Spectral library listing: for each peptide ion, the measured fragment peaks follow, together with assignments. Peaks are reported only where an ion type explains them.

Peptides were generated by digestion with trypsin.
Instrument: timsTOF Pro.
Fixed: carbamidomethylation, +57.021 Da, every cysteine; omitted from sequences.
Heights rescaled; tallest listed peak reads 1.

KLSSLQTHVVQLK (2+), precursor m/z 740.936
-----
mz 260.197 intensity 0.239 = y2
mz 370.242 intensity 0.322 = y3-H2O
mz 371.224 intensity 0.071 = y3-NH3
mz 388.251 intensity 0.450 = y3
mz 398.230 intensity 0.137 = b4-H2O
mz 416.244 intensity 0.091 = b4
mz 448.248 intensity 0.168 = b8++
mz 487.319 intensity 0.517 = y4
mz 497.779 intensity 0.213 = b9++
mz 501.332 intensity 0.167 = a5
mz 529.325 intensity 0.160 = b5
mz 533.325 intensity 0.080 = y9++
mz 547.314 intensity 0.252 = b10++
mz 586.388 intensity 0.138 = y5
mz 602.839 intensity 0.094 = b11-NH3++
mz 611.347 intensity 0.549 = b11++
mz 611.844 intensity 0.622 = y11-NH3++
mz 620.351 intensity 0.336 = y11++
mz 639.374 intensity 0.097 = b6-H2O
mz 657.386 intensity 0.345 = b6
mz 667.886 intensity 0.402 = b12++
mz 676.891 intensity 0.464 = y12++
mz 723.440 intensity 0.559 = y6
mz 731.937 intensity 0.402 = precursor-H2O++
mz 732.428 intensity 1.000 = precursor-NH3++
mz 758.430 intensity 0.162 = b7
mz 824.487 intensity 0.566 = y7
mz 878.472 intensity 0.072 = b8-NH3
mz 895.487 intensity 0.180 = b8
mz 952.548 intensity 0.350 = y8
mz 994.562 intensity 0.444 = b9
mz 1093.609 intensity 0.435 = b10
mz 1152.656 intensity 0.120 = y10
mz 1153.662 intensity 0.162 = y10 iso1
mz 1221.675 intensity 0.089 = b11
mz 1222.688 intensity 0.122 = y11-NH3
mz 1239.693 intensity 0.198 = y11
mz 1240.700 intensity 0.299 = y11 iso1
mz 1352.771 intensity 0.091 = y12
-----
Est. probability: 99%

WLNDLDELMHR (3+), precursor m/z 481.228
-----
mz 272.174 intensity 0.234 = a2
mz 300.166 intensity 0.105 = b2
mz 312.172 intensity 0.196 = y2
mz 343.155 intensity 0.265 = internal LND
mz 397.185 intensity 0.142 = b3-NH3
mz 443.210 intensity 1.000 = y3
mz 458.179 intensity 0.244 = internal NDLD
mz 512.205 intensity 0.474 = b4-NH3
mz 529.232 intensity 0.120 = b4
mz 556.299 intensity 0.724 = y4
mz 667.327 intensity 0.137 = y5-H2O
mz 668.311 intensity 0.167 = y5-NH3
mz 685.338 intensity 0.573 = y5
mz 800.363 intensity 0.839 = y6
mz 913.442 intensity 0.247 = y7
mz 1028.468 intensity 0.275 = y8
mz 1142.521 intensity 0.219 = y9
-----
Est. probability: 99%

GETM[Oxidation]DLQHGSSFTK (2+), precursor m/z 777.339
-----
mz 437.210 intensity 0.276 = y8-H2O++
mz 482.255 intensity 0.184 = y4
mz 527.703 intensity 0.163 = b10-H2O++
mz 550.171 intensity 0.259 = b5
mz 551.749 intensity 0.276 = y10-NH3++
mz 626.311 intensity 0.482 = y6
mz 633.782 intensity 0.416 = y11++
mz 652.306 intensity 0.244 = y12-CH4SO++
mz 663.256 intensity 0.176 = b6
mz 684.306 intensity 0.557 = y12++
mz 745.339 intensity 1.000 = y7-H2O
mz 763.369 intensity 0.595 = y7
mz 874.410 intensity 0.220 = y8-NH3
mz 891.415 intensity 0.449 = y8
-----
Est. probability: 99%